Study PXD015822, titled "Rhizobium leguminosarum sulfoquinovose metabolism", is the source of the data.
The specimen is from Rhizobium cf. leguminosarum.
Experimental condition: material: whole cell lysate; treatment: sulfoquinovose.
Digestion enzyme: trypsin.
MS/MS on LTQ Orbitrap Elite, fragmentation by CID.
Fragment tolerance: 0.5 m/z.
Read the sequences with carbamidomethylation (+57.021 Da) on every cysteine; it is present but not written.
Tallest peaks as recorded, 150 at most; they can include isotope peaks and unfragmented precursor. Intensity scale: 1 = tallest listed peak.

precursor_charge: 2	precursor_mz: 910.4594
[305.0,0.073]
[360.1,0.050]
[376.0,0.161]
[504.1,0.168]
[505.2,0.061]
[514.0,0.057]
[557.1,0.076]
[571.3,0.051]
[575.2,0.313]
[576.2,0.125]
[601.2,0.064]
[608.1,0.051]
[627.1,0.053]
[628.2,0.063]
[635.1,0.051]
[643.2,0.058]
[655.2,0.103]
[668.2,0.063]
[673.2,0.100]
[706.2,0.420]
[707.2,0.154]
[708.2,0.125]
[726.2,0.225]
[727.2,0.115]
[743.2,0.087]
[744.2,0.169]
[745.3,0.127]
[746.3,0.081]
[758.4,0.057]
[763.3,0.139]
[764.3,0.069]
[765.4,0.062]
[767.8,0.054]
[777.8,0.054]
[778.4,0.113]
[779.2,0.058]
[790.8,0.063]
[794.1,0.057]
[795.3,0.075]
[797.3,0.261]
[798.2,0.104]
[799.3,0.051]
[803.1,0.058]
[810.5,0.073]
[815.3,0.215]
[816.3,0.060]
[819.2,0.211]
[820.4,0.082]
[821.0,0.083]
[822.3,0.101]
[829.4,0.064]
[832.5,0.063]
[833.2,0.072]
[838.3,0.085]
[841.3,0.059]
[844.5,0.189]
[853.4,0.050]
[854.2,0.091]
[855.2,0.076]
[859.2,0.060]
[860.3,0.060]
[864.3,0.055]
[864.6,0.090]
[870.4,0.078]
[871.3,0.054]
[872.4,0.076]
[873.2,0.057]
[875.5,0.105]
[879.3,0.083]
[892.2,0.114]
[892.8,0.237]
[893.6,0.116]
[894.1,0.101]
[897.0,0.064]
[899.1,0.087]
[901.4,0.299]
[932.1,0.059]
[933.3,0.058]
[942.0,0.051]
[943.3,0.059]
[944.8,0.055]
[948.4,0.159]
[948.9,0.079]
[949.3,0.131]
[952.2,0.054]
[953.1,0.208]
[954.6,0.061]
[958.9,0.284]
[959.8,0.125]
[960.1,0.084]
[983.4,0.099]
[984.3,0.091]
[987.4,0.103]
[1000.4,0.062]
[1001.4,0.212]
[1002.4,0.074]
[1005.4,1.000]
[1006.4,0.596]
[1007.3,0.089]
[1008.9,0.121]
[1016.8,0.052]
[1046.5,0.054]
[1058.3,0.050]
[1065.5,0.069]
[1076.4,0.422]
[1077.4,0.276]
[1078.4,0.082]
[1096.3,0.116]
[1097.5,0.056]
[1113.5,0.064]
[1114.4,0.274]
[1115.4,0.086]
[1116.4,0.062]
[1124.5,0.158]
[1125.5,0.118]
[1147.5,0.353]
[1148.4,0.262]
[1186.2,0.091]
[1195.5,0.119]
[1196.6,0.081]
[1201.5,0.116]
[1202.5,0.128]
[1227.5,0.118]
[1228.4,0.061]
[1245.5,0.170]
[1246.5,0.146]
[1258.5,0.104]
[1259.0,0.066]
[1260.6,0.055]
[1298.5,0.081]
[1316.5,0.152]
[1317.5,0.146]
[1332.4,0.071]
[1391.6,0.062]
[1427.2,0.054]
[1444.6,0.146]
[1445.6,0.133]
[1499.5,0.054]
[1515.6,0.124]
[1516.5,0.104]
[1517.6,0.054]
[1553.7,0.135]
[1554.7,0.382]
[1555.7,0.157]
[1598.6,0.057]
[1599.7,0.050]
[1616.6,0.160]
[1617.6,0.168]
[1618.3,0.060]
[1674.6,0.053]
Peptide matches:
  TIEESLAAGELMAQATGK, probability 0.99
Mods: none
Calculated monoisotopic mass: 1818.9033 Da
Error: +0.5 ppm
Intensity explained: 52%
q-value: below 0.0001
Stretches of unproven order: T1-S5, G17-K18
Fragment assignments: y(3) = 305.0, y(4) = 376.0, y(5) = 504.1, y(5) 13C = 505.2, y(6)-H2O = 557.1, y(6) = 575.2, y(6) 13C = 576.2, b(6)-H2O = 655.2, b(6) = 673.2, y(7) = 706.2, y(7) 13C = 707.2, b(7)-H2O = 726.2, b(7)-H2O 13C = 727.2, b(7) = 744.2, b(8)-H2O = 797.3, b(8)-H2O 13C = 798.2, b(8) = 815.3, b(8) 13C = 816.3, y(8) = 819.2, y(8) 13C = 820.4, b(9)-H2O = 854.2, b(9) = 872.4, precursor-H2O^2 = 901.4, y(9) = 948.4, b(10)-H2O = 983.4, y(10)-H2O = 987.4, b(10) = 1001.4, b(10) 13C = 1002.4, y(10) = 1005.4, y(10) 13C = 1006.4, y(11) = 1076.4, y(11) 13C = 1077.4, b(11) = 1114.4, b(11) 13C = 1115.4, y(12) = 1147.5, y(12) 13C = 1148.4, b(12)-H2O = 1227.5, b(12)-H2O 13C = 1228.4, b(12) = 1245.5, b(12) 13C = 1246.5, y(13) = 1260.6, b(13)-H2O = 1298.5, b(13) = 1316.5, b(13) 13C = 1317.5, b(14) = 1444.6, b(14) 13C = 1445.6, b(15) = 1515.6, b(15) 13C = 1516.5, b(16)-H2O = 1598.6, b(16) = 1616.6, b(16) 13C = 1617.6